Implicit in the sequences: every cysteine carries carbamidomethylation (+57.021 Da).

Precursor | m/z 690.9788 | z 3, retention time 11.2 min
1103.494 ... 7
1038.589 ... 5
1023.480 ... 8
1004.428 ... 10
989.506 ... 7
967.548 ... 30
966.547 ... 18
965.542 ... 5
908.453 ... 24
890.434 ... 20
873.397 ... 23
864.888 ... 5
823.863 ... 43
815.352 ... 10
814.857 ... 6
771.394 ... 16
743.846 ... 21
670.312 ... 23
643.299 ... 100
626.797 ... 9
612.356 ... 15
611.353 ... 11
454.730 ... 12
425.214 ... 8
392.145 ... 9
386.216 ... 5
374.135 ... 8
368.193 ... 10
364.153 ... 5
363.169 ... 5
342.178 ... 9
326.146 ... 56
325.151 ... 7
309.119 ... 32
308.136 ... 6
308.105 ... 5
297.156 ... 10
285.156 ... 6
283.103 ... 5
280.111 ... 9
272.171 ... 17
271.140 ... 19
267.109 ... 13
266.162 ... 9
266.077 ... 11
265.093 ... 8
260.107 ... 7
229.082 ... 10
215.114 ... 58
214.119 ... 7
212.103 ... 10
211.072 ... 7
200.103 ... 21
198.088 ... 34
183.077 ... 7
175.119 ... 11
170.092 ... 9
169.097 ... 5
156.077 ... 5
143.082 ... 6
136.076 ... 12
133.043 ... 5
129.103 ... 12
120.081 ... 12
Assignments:
y1 175.12
y2 272.17
y3 386.22
y5 643.30
y6 771.39
y7 908.45
y7^2+ 454.73
y8 1023.48
y10^2+ 626.80
y11^2+ 670.31
y12^2+ 743.85
y13^2+ 823.86
y14^2+ 873.40
b2 198.09
b3 326.15
b4 425.21
y13-H2O^2+ 814.86
y13-NH3^2+ 815.35
y14-NH3^2+ 864.89
b3-H2O 308.14
b3-NH3 309.12
a2 170.09
int(NP) 212.10
int(VC) 260.11
int(HK) 266.16
int(CF-CO) 280.11
int(GQV) 285.16
int(CF) 308.11
imm F 120.08
imm C(cam) 133.04
Best candidate: [Delta:H(2)C(2)]-NGQVCFSTQDHKPCNPR
Probability correct: 85%
Not ruled out: none close
Modifications: an acetaldehyde adduct on the N-terminus | Intensity explained: 58% | From protein: Protein phosphatase 1B (PPM1B, O75688) | Order taken from the database: N1-G2, T8-Q9, P13-C14

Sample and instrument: The origin of the sample is Homo sapiens. Recorded for this sample: strain: Panc-1; material: pancreatic ductal adenocarcinoma cells; treatment: pull-down with bait Flag-PAI-1; extract: anti-Flag immunoprecipitate. Protease: trypsin. Note that the data were acquired on Q Exactive Plus with HCD fragmentation.